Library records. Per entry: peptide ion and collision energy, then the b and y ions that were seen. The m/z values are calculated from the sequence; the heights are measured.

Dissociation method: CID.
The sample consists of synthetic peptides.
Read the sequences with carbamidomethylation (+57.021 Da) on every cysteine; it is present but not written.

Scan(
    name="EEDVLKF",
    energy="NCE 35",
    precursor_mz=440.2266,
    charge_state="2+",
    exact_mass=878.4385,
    mass_to_charge=[166.086, 259.092, 294.181, 311.184, 357.687, 374.119, 407.265, 506.334, 586.272, 621.361, 714.367],
    abundance=[34, 4, 100, 2, 2, 1, 78, 3, 7, 8, 11],
    ann=["y1", "b2", "y2", "y5²⁺", "b6²⁺", "b3", "y3", "y4", "b5", "y5", "b6"]
)

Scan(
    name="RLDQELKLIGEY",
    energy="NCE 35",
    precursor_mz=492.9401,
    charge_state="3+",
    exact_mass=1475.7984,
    mass_to_charge=[182.081, 270.192, 368.145, 378.206, 418.250, 442.253, 481.229, 482.771, 498.795, 513.278, 546.800, 555.338, 583.848, 642.321, 648.370, 722.408, 755.405],
    abundance=[18, 1, 7, 2, 2, 1, 4, 3, 1, 1, 1, 45, 6, 4, 100, 4, 5],
    ann=["y1", "b2", "y3", "b6²⁺", "y7²⁺", "b7²⁺", "y4", "y8²⁺", "b8²⁺", "b4", "y9²⁺", "b9²⁺", "b10²⁺", "b5", "b11²⁺", "y6", "b6"]
)

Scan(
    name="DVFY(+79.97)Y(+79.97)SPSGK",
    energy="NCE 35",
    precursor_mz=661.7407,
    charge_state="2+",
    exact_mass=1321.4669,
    mass_to_charge=[215.103, 362.171, 388.219, 475.251, 554.693, 604.227, 605.201, 718.281, 848.230, 935.262, 961.310, 1108.379, 1176.369],
    abundance=[2, 2, 4, 4, 100, 5, 10, 12, 2, 3, 16, 8, 2],
    ann=["b2", "b3", "y4", "y5", "y8²⁺", "y9²⁺", "b4", "y6", "b5", "b6", "y7", "y8", "b9"]
)

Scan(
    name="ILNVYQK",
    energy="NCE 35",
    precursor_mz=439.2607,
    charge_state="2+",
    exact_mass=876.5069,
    mass_to_charge=[147.113, 227.175, 275.171, 326.177, 341.218, 382.719, 537.303, 603.350, 651.346, 731.409, 764.430],
    abundance=[7, 25, 3, 4, 11, 3, 17, 3, 100, 7, 12],
    ann=["y1", "b2", "y2", "y5²⁺", "b3", "y6²⁺", "y4", "b5", "y5", "b6", "y6"]
)

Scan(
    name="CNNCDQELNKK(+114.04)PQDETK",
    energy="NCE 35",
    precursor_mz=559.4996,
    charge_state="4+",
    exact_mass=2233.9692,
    mass_to_charge=[248.160, 275.081, 310.648, 359.174, 377.203, 389.124, 401.211, 438.905, 480.243, 481.919, 492.230, 506.886, 524.606, 539.237, 544.291, 549.154, 581.923, 601.312, 616.292, 620.289, 638.756, 654.306, 657.854, 663.279, 664.181, 692.320, 696.962, 717.341, 722.376, 759.825, 786.405, 792.240, 843.918, 921.283, 923.934, 959.479],
    abundance=[13, 6, 1, 18, 4, 10, 2, 22, 7, 6, 9, 10, 15, 2, 19, 12, 3, 100, 8, 6, 2, 17, 96, 18, 32, 3, 6, 37, 39, 12, 8, 10, 3, 16, 1, 2],
    ann=["y2", "b2", "y5²⁺", "y6²⁺", "y3", "b3", "y9³⁺", "y10³⁺", "y7²⁺", "y11³⁺", "y4", "b11³⁺", "y12³⁺", "b12³⁺", "y8²⁺", "b4", "b13³⁺", "y9²⁺", "y14³⁺", "y5", "b10²⁺", "y15³⁺", "y10²⁺", "b15³⁺", "b5", "y16³⁺", "b16³⁺", "y6", "y11²⁺", "b11²⁺", "y12²⁺", "b6", "y13²⁺", "b7", "y14²⁺", "y7"]
)